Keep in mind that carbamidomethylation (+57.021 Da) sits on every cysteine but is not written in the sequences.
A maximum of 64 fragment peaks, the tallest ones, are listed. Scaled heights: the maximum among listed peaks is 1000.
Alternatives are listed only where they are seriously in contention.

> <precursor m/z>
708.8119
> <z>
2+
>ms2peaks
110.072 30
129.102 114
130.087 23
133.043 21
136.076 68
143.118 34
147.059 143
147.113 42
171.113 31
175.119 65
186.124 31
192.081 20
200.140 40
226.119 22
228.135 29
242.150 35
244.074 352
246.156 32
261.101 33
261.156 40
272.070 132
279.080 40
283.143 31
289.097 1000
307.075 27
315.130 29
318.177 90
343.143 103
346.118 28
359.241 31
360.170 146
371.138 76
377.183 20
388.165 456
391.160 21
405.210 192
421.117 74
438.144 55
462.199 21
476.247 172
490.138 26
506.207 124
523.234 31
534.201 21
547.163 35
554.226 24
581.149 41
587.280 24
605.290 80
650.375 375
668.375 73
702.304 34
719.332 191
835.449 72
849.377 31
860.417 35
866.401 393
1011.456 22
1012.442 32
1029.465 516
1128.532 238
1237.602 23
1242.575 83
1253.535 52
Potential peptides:
1. (carb)-MNVYFNEASGNK, 0.70
Neutral mass: 1415.609 Da
Fragment matches: y1-H2O = 129.102, y1-NH3 = 130.087, imm Y = 136.076, a1 = 147.059, y1 = 147.113, a2 = 261.101, y2 = 261.156, b2-NH3 = 272.070, b2 = 289.097, internal NEA = 315.130, y3 = 318.177, y7 2+ = 360.170, b3-NH3 = 371.138, internal NVY = 377.183, b3 = 388.165, internal FNE = 391.160, y4 = 405.210, internal FNEA = 462.199, y5 = 476.247, b4-NH3 = 534.201, internal YFNE = 554.226, y6-H2O = 587.280, y6 = 605.290, y7-NH3 = 702.304, y7 = 719.332, y8-NH3 = 849.377, y8 = 866.401, y9-H2O = 1011.456, y9-NH3 = 1012.442, y9 = 1029.465, y10 = 1128.532, y11 = 1242.575

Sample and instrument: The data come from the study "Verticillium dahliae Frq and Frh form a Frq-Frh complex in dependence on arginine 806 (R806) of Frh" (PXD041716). Origin (species): Verticillium dahliae JR2. Experimental condition: strain: JR2; material: mycelium; medium: simulated xylem medium; time: 2 days; extract: GFP pull-down eluate. Protease for the digest: trypsin. Instrument used: Q Exactive HF. Fragment peaks have been charge-reduced to 1+ wherever their charge could be determined.